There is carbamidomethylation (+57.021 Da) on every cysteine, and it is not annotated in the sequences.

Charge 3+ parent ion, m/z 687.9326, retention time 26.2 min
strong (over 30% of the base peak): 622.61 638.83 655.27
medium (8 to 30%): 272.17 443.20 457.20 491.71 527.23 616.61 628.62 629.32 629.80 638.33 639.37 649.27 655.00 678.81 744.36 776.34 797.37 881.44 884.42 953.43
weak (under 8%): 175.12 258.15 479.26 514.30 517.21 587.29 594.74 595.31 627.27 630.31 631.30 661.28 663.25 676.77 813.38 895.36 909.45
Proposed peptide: [Gln->pyro-Glu]-QGGGDHQIHS[Phospho]AS[Phospho]DDEIPR (firm)
Modified residues: cyclisation to pyroglutamate on the N-terminus, phosphorylation on S10 and phosphorylation on S12
Theoretical neutral mass: 2060.7626 Da
Backbone bonds with an ion: 8 of 17
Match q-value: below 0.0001
Order not fixed by the main ion series: Q1-Q7, S10-S12, E15-I16
Fragment annotation:
175.12 → y1
272.17 → y2
457.20 → b9(2+)
491.71 → b10-H3PO4(2+)
514.30 → y4
527.23 → b11-H3PO4(2+)
594.74 → y10-H3PO4(2+)
629.32 → y5
655.27 → prec-H3PO4(3+)
663.25 → b7
744.36 → y6
776.34 → b8
813.38 → y7-H3PO4
884.42 → y8-H3PO4
895.36 → b17-H3PO4(2+)

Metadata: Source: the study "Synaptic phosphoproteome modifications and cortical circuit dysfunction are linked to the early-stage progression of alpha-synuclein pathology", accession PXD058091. The sample was prepared from Mus musculus. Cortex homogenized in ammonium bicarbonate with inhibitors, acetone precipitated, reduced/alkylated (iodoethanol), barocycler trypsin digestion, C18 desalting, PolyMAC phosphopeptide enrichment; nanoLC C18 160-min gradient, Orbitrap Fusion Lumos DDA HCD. Sample conditions: strain: C57; material: sensorimotor cortex homogenate; treatment: alpha-synuclein preformed fibrils; time: 3 months post-injection; extract: phosphopeptide enrichment (PolyMAC). Proteolysis: trypsin. Recorded with HCD fragmentation (instrument: Orbitrap Fusion Lumos).